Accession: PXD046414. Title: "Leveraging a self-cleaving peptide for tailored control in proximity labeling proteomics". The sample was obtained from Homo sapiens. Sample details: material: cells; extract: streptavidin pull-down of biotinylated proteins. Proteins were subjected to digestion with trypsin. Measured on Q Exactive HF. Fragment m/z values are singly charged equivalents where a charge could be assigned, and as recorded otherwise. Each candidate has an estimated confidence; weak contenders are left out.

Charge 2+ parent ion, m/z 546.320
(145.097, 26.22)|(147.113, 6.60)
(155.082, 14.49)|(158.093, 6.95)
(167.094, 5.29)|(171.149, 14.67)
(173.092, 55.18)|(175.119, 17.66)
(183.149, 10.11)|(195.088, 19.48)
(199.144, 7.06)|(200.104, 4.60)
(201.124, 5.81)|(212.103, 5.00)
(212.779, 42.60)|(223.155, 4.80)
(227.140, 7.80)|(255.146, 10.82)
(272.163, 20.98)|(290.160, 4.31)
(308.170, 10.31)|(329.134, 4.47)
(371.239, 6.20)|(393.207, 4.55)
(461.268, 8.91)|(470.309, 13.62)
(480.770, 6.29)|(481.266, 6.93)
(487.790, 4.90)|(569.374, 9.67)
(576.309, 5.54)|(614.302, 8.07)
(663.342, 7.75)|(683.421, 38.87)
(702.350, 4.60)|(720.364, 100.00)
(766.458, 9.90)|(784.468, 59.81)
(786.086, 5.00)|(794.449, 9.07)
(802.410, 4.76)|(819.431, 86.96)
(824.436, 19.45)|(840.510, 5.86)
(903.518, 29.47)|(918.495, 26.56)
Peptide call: IGHTNVVVPR
Certainty: 99%
Other contenders: none in contention
Modified residues: none
Molecular formula: C48H82N16O13
Calculated monoisotopic mass: 1090.6247 Da
Backbone bonds with an ion: 7 of 9
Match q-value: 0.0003
Species: Homo sapiens
Neutral mass: 1090.625 Da
Peptide ends: one end was not made by the enzyme
Order not shown by the fragments: I1-G2, V8-P9
Matched peaks:
mz,ion
158.093,y1-NH3
175.119,y1
255.146,y2-NH3
290.160,b3-H2O
308.170,b3
371.239,y3
461.268,y8++
470.309,y4
480.770,y9-H2O++
481.266,y9-NH3++
569.374,y5
683.421,y6
766.458,y7-H2O
784.468,y7
903.518,y8-H2O